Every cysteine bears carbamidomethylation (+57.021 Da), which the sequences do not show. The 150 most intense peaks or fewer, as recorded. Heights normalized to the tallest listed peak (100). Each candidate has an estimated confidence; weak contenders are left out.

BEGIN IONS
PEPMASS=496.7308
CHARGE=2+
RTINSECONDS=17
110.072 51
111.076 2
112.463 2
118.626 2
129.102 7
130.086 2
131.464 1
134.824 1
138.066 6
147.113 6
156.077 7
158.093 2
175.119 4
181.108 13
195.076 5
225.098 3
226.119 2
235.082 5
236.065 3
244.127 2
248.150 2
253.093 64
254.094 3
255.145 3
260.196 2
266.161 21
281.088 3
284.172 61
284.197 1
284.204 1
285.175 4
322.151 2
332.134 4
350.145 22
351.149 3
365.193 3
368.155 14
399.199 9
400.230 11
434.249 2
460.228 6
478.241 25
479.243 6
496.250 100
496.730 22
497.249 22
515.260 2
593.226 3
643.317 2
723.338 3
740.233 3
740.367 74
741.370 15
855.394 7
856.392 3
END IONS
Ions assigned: 110.07 is Imm-H, 111.08 is Imm-H isotope, 158.09 is y1-NH3+, 175.12 is y1+, 225.10 is a2+, 226.12 is int. PQ, 235.08 is b2-H2O+, 253.09 is b2+, 254.09 is b2+ isotope, 255.15 is y2-NH3+, 322.15 is a3+, 332.13 is b3-H2O+, 350.15 is b3+, 351.15 is b3+ isotope, 400.23 is y3+, 496.73 is precursor++, 497.25 is y4-H2O+, 515.26 is y4+, 593.23 is b5+, 643.32 is y5+, 723.34 is y6-NH3+, 740.37 is y6+, 741.37 is y6+ isotope, 855.39 is y7+, 856.39 is y7+ isotope
ID: HDPQDQPR, probability 99%
Formula: C40H61N15O15; Theoretical neutral mass: 991.4472 Da; Precursor error: -0.1 ppm; Cleavages seen: 6 of 7; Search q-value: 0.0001; Observed mass: 991.447 Da; Order not fixed by the main ion series: Q6-P7

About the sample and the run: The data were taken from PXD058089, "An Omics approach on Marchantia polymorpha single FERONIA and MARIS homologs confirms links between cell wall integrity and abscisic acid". The sample was sourced from Marchantia polymorpha. Sample conditions: run type: fraction series; material: thallus with rhizoids; pooled conditions: Tak-1, Tak-2, Mpfer-1, Mpmri-1; extract: strong cation exchange fractionation; fraction: SCX fraction 7. Proteolytic enzyme: trypsin. The instrument in this experiment was Q Exactive Plus; ions were fragmented by HCD.